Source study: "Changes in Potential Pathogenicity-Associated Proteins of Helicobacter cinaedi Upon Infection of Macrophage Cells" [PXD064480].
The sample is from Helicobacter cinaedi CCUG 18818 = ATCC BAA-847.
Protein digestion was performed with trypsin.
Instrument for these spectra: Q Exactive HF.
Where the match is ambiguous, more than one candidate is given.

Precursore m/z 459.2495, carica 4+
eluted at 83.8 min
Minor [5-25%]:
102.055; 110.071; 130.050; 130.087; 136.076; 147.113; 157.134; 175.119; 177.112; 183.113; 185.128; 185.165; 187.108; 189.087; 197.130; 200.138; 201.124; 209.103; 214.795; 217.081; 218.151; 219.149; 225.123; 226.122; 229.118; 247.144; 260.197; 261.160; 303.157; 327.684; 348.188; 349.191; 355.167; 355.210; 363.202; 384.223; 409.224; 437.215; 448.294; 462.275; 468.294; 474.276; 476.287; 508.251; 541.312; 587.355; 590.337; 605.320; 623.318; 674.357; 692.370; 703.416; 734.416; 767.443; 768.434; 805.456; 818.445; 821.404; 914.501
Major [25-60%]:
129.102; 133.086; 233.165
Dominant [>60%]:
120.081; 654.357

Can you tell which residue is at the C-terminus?
It is lysine (K).

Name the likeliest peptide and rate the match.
{"KAYLESEVFIGELHAK": 0.99}

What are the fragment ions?
147.11 -> y1, 218.15 -> y2, 355.21 -> y3, 468.29 -> y4, 654.36 -> y6, 327.68 -> y6^2, 767.44 -> y7, 384.22 -> y7^2, 914.50 -> y8, 200.14 -> b2, 363.20 -> b3, 476.29 -> b4, 605.32 -> b5, 692.37 -> b6, 821.40 -> b7, 129.10 -> y1-18, 130.09 -> y1-17, 201.12 -> y2-17, 183.11 -> b2-17, 674.36 -> b6-18, 448.29 -> a4, 189.09 -> internal ES-28, 209.10 -> internal HA, 217.08 -> internal ES, 219.15 -> internal VF-28, 229.12 -> internal EV, 233.17 -> internal FI-28, 247.14 -> internal VF, 261.16 -> internal FI, 437.22 -> internal GELH, 102.06 -> E immonium, 110.07 -> H immonium, 120.08 -> F immonium, 136.08 -> Y immonium
Apparently also in the isolation window: VDIQAMLK (2+), giving 260.20 -> y2, 462.28 -> y4, 590.34 -> y5, 703.42 -> y6, 818.45 -> y7